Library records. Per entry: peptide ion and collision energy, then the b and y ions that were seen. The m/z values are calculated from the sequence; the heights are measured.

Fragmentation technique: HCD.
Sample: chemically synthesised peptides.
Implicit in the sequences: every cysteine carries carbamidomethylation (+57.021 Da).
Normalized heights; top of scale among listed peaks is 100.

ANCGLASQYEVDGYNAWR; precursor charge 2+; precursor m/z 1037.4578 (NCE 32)
175.119 20 y1
186.087 11 b2
346.118 14 b3
361.198 18 y2
403.139 25 b4
432.235 16 y3
516.224 31 b5
546.278 26 y4
587.261 18 b6
674.293 3 b7
709.342 8 y5
766.363 100 y6
802.351 7 b8
881.390 73 y7
965.415 10 b9
980.458 53 y8
1109.501 60 y9
1272.564 76 y10
1400.623 29 y11
1487.655 67 y12
1558.692 46 y13
1671.776 3 y14
1728.798 4 y15

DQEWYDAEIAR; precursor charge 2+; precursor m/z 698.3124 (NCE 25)
175.119 6 y1
244.093 80 b2
246.156 12 y2
359.240 11 y3
373.135 73 b3
419.209 2 y7(2+)
488.283 12 y4
512.248 2 y8(2+)
559.215 18 b4
559.320 21 y5
640.799 2 y10(2+)
674.347 53 y6
722.278 6 b5
837.410 100 y7
908.342 1 b7
1023.489 75 y8
1037.385 1 b8
1152.532 55 y9

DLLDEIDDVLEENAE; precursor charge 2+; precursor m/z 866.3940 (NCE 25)
148.060 56 y1
219.098 72 y2
229.118 100 b2
333.140 39 y3
342.202 38 b3
457.229 29 b4
462.183 27 y4
586.272 96 b5
591.226 36 y5
699.356 53 b6
704.310 50 y6
814.383 28 b7
929.410 50 b8
1028.478 92 b9
1141.562 38 b10
1270.605 24 b11

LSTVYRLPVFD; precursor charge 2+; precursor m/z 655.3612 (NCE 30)
134.045 12 y1
201.123 24 b2
281.113 100 y2
302.171 5 b3
465.774 13 b8(2+)
477.234 24 y4
515.308 5 b9(2+)
590.318 5 y5
720.404 20 b6
746.420 20 y6
833.488 30 b7
909.483 75 y7
1008.551 26 y8
1029.609 76 b9
1109.599 33 y9
1196.631 17 y10